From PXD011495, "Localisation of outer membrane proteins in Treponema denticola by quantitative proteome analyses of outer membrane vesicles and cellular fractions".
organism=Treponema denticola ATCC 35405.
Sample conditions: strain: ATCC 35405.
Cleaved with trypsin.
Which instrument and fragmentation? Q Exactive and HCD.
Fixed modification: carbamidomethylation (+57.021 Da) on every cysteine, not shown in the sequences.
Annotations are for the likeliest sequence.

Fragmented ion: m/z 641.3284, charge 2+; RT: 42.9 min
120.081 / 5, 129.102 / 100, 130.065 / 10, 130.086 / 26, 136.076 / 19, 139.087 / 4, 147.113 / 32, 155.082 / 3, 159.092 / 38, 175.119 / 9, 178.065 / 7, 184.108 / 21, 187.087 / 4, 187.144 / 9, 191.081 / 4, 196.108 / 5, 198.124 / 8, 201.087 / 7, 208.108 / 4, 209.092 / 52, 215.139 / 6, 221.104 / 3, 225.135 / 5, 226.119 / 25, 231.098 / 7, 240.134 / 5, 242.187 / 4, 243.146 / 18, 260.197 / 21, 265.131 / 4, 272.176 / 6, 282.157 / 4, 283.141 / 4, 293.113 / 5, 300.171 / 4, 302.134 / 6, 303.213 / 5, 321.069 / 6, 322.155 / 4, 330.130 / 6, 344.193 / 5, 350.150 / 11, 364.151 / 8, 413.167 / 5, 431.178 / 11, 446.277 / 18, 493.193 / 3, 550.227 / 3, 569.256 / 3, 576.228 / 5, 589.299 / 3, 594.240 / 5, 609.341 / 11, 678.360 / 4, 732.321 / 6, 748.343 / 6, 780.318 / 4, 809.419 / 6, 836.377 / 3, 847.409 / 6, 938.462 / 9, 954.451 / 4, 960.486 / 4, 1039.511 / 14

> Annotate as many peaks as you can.
129.102 (y1-H2O), 130.086 (y1-NH3), 136.076 (imm(Y)), 147.113 (y1), 159.092 (imm(W)), 225.135 (b2-H2O), 226.119 (b2-NH3), 242.187 (y2-H2O), 243.146 (b2), 260.197 (y2), 302.134 (internal TEA), 330.130 (internal EAE), 344.193 (b3), 364.151 (internal AEY), 431.178 (internal TEAE), 446.277 (y3), 493.193 (internal EAEY), 550.227 (internal AEYW), 609.341 (y4), 809.419 (y6), 836.377 (b7), 938.462 (y7), 1039.511 (y8)

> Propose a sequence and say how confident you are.
NKTEAEYWLK
Chance of being right: 99%

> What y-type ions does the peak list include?
y1, y2, y3, y4, y6, y7 and y8.

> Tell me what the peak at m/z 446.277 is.
Ion: y3. m/z: 446.277. Corresponds to the last 3 residues (WLK), charge 1+.

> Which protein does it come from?
Sporulation related repeat protein (TDE_1639, Q73M70), residues 247 to 256.